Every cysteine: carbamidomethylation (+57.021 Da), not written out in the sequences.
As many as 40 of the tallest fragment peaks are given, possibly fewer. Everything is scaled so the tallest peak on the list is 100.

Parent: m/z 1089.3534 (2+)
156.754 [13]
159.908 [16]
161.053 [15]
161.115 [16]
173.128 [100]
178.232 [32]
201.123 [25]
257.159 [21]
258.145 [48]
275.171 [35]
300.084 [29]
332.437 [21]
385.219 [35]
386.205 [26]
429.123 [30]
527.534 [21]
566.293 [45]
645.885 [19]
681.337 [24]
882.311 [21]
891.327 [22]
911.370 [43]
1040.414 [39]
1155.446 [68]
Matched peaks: a2 173.13 | b2 201.12 | y2-H2O 257.16 | y2-NH3 258.15 | y2 275.17 | y3-H2O 385.22 | y3-NH3 386.21 | y4 566.29 | y7 911.37 | y8 1040.41 | y9 1155.45
Proposed sequence: SLDS[Phospho]DES[Phospho]EDEDDDYQQK (85%)
Mods: phosphorylation on S4 and phosphorylation on S7
Calculated mass: 2176.6883 Da
Precursor mass error: +1.8 ppm
Share of listed intensity explained: 64%
Backbone bonds with an ion: 6 of 16
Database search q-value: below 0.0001
Species: Mus musculus

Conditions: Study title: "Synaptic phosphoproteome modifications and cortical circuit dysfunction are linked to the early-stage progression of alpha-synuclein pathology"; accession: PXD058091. Organism: Mus musculus. Recorded for this sample: strain: C57; material: sensorimotor cortex homogenate; treatment: monomeric alpha-synuclein (control); time: 3 months post-injection; extract: phosphopeptide enrichment (PolyMAC). Peptides were produced with trypsin as the protease. Measured on Orbitrap Fusion Lumos (HCD).